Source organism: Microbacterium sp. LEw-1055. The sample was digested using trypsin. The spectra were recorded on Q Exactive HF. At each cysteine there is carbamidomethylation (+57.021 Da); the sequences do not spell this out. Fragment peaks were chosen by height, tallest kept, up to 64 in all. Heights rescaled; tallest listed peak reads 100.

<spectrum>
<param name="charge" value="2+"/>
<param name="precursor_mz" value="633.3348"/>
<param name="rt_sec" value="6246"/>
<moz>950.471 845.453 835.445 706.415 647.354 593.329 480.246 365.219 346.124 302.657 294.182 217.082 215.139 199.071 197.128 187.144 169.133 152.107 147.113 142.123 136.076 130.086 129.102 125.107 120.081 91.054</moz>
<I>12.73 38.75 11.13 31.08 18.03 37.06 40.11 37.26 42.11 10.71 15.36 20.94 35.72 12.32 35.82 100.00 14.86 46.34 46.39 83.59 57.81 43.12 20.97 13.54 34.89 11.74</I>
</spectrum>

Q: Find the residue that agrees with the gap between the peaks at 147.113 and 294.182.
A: A difference of 147.069 is observed; it matches phenylalanine (F), residue mass 147.068.

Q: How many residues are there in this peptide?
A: Peptide length = 11 residues.

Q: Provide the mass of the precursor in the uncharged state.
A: Using (m/z − 1.00728) × 2, the mass is 1264.655 Da.

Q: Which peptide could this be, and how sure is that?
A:
1) LTTDELLDAFK (99%)

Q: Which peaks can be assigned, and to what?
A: y1 = 147.113, y2 = 294.182, y3 = 365.219, y4 = 480.246, y5 = 593.329, y6 = 706.415, y7 = 835.445, y8 = 950.471, b2 = 215.139, y1-H2O = 129.102, y1-NH3 = 130.086, b2-H2O = 197.128, a2 = 187.144, internal TD-H2O = 199.071, internal TD = 217.082, internal TDE = 346.124, immonium F = 120.081

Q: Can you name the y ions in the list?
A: y1, y2, y3, y4, y5, y6, y7 and y8.

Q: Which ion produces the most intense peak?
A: The ion a2 gives the peak at m/z 187.144; it corresponds to the first 2 residues (LT), charge 1+, minus CO.

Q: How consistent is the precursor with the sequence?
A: Calculated m/z 633.3348 implies an error of 0.0 ppm.